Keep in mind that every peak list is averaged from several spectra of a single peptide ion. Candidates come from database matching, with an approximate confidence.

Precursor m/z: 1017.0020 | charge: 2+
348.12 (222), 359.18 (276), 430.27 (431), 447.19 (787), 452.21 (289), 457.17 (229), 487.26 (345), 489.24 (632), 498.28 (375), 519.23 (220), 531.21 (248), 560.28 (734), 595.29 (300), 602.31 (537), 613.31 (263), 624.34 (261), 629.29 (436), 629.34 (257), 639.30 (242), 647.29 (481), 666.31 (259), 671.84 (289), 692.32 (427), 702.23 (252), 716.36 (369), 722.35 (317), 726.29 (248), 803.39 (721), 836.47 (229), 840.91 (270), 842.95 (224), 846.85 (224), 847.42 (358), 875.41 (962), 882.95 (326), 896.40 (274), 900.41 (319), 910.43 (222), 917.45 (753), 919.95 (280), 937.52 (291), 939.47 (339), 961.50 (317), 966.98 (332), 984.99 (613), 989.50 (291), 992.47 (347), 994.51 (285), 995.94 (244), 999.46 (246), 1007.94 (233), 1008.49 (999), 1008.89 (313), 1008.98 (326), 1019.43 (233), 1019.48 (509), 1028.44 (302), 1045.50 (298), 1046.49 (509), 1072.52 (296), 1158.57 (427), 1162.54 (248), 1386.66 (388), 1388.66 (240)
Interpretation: AM(ox)EVLSDILQNSNLDQAR (98%)
Modifications: oxidation on M2; Cleavages seen: 11 of 17
Ions assigned:
y4 489.24
y5 602.31
y6 716.36
y7 803.39
y8 917.45
y9 1045.50
y10 1158.57
y12 1386.66
b3 348.12
b4 447.19
b5 560.28
b6 647.29
b8 875.41
y8-NH3 900.41
y9-NH3 1028.44
b6-H2O 629.29
a8 847.42
precursor-CH4SO^2 984.99
precursor-NH3^2 1008.49
precursor-NH3^2+i 1008.98

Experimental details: Biological source: Zea mays. Fragmentation type: CID.